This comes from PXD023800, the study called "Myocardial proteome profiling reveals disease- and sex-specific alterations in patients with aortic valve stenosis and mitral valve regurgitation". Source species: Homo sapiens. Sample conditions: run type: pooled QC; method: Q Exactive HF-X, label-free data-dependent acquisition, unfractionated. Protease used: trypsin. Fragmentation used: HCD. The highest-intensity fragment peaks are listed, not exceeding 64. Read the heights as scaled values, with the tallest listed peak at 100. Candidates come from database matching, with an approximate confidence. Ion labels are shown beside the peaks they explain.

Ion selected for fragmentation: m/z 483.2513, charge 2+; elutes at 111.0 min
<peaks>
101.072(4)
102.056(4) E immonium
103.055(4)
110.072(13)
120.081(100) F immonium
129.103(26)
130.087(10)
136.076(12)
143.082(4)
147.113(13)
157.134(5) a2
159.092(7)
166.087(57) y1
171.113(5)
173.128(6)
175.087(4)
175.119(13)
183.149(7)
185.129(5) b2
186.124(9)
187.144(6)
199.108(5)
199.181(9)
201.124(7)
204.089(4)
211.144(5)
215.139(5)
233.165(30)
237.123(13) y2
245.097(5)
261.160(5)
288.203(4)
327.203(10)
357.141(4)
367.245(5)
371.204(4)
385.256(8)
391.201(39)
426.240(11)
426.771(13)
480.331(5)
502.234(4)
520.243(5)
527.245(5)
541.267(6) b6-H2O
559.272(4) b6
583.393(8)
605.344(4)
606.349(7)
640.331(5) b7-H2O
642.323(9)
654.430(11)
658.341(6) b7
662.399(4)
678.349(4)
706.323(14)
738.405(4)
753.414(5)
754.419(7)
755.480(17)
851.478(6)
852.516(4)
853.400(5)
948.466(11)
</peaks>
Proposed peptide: LASGETVAAF, 0.99
Molecular formula: C43H68N10O15
Theoretical neutral mass: 964.4866 Da
Precursor mass error: +1.5 ppm
Share of listed intensity explained: 31%
Cleavages seen: 5 of 9
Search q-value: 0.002
Organism: Homo sapiens
Neutral mass: 964.488 Da
Order not fixed by the main ion series: L1-A2, S3-T6